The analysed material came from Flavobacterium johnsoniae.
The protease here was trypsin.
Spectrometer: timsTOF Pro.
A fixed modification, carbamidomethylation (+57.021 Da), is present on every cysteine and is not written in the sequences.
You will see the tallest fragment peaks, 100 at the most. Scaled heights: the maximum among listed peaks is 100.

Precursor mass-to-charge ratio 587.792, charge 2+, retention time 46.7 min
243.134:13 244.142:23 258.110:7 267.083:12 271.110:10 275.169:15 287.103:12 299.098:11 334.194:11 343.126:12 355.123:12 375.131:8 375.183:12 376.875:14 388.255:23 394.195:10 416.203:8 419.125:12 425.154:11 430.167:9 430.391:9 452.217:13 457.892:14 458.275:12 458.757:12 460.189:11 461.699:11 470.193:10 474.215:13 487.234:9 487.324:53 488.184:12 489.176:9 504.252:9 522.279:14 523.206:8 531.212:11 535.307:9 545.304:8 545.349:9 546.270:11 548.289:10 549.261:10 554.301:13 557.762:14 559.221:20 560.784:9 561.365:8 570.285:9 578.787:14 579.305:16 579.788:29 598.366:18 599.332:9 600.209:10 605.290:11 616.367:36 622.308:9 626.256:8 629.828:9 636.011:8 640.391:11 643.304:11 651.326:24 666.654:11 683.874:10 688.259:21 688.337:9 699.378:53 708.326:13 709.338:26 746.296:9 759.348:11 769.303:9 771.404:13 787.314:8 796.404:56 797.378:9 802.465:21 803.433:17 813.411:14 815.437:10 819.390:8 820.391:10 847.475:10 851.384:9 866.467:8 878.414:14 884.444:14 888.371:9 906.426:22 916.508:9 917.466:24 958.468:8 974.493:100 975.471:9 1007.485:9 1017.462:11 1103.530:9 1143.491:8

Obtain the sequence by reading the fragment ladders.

The neutral mass is 1173.569 Da for the 2+ precursor at m/z 587.792.

From the C-terminus, the y series, with water plus one proton (19.018) as its origin:
y2 275.169: +256.151 = a gap that may be K + Q (this step gives no order)
y3 388.255: +113.086 = L/I
y4 487.324: +99.069 = V
y5 616.367: +129.043 = E
y7 917.466: +301.099 = a gap that may be D + W (this step gives no order)
y8 974.493: +57.027 = G
y9 1103.530: +129.037 = E
From the end of the y ladder to the whole peptide (MH+): 71.05 = A

b ladder as read from the N-terminus, with a proton (1.007) as the base:
b ion 258.110: +257.103 = a gap that may be A + W, or C(+57.02) + P, or E + Q (this step gives no order)
b ion 559.221: +301.111 = a gap that may be D + W (this step gives no order)
b ion 688.259: +129.038 = E
b ion 787.314: +99.055 = V
(MH+ - H2O) less the final b ion: 369.25 = a stretch of undetermined residues

Together the steps give AEG{301.111}EVL{256.151}, with each open stretch written as its mass. L = Leu or Ile.

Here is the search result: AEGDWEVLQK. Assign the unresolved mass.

DW accounts for the 301.111 gap (calc. 301.106).
QK accounts for the 256.151 gap (calc. 256.154).
Total: 1173.567 Da calculated, 1173.569 Da from the precursor.

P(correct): 0.99
Ion assignments: 258.110: b(3), 275.169: y(2), 355.123: b(4)-H2O, 388.255: y(3), 487.324: y(4), 559.221: b(5), 578.787: precursor-H2O(2+), 598.366: y(5)-H2O, 599.332: y(5)-NH3, 616.367: y(5), 688.259: b(6), 769.303: b(7)-H2O, 787.314: b(7), 917.466: y(7), 974.493: y(8), 1103.530: y(9)